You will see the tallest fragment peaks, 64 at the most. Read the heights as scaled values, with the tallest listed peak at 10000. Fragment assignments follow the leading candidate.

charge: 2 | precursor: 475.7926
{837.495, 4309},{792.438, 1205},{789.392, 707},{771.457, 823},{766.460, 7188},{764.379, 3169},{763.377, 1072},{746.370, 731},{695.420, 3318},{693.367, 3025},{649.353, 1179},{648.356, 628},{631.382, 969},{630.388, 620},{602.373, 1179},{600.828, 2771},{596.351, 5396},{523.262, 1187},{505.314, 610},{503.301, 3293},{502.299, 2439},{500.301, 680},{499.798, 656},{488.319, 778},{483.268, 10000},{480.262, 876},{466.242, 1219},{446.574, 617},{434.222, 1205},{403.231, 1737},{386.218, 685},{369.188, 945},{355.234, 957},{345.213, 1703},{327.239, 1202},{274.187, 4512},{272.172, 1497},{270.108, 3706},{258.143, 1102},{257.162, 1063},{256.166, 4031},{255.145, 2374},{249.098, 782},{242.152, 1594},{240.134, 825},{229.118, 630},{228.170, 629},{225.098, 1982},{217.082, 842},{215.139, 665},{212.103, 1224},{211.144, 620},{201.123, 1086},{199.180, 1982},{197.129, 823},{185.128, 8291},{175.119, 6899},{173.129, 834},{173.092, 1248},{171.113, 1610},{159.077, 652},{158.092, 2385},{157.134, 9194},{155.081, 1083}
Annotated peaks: [(175.119, "y1"), (272.172, "y2"), (386.218, "y3"), (483.268, "y4"), (596.351, "y5"), (695.420, "y6"), (766.460, "y7"), (837.495, "y8"), (185.128, "b2"), (256.166, "b3"), (355.234, "b4"), (158.092, "y1-NH3"), (255.145, "y2-NH3"), (369.188, "y3-NH3"), (466.242, "y4-NH3"), (157.134, "a2"), (228.170, "a3"), (327.239, "a4"), (171.113, "int(AV)"), (211.144, "int(LP)"), (212.103, "int(PN)"), (242.152, "int(AAV)")]
Call: IAAVLPNPR 99%
Formula: C43H75N13O11
Calculated mass: 949.5709 Da
Precursor mass error: -0.3 ppm
Share of listed intensity explained: 57%
Bonds covered: 8 of 8
Observed mass: 949.571 Da
Order not shown by the fragments: none

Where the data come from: The study's record names Alteromonas macleodii and Ruegeria pomeroyi DSS-3. The sample: strain: DSS-3; material: cells; medium: glucose + acetate. Protein cleavage by trypsin. Acquisition was done on Orbitrap Fusion.